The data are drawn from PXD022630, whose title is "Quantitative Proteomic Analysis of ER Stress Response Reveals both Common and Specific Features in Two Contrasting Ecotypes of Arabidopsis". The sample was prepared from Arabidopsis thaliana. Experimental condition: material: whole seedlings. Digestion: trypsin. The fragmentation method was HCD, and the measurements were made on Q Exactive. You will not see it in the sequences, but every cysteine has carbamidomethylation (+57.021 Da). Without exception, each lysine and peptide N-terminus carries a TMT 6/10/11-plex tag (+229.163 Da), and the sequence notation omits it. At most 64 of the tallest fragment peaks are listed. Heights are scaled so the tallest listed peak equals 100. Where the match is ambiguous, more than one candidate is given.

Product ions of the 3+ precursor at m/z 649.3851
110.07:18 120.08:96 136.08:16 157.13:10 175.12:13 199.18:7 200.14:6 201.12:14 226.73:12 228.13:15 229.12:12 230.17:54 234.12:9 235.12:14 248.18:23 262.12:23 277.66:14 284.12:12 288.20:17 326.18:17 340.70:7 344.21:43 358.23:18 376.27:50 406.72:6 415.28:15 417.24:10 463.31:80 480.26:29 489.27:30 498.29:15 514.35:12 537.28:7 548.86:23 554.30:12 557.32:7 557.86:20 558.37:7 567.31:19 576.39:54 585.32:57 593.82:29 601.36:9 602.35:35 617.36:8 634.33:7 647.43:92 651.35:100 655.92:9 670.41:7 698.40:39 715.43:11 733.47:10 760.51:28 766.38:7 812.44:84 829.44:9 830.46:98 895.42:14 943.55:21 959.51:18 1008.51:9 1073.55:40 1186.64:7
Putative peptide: NPGSLNFNLIAISK 0.99
Modified residues: only the fixed ones | Elemental formula: C83[13C]8H150N20[15N]2O24 | Calculated mass: 1945.1402 Da | Cleavages seen: 12 of 13 | Residues the ladder does not order: P2-G3
Fragment ions: 120.08 imm. F, 200.14 int LN-CO, 201.12 int SL, 228.13 int LN, 230.17 tag ion, 234.12 int NF-CO, 262.12 int NF, 344.21 b1, 376.27 y1, 463.31 y2, 498.29 b3, 557.32 a4, 558.37 y3-H2O, 567.31 b4-H2O, 576.39 y3, 585.32 b4, 647.43 y4, 670.41 a5, 698.40 b5, 760.51 y5, 812.44 b6, 959.51 b7, 1073.55 b8, 1186.64 b9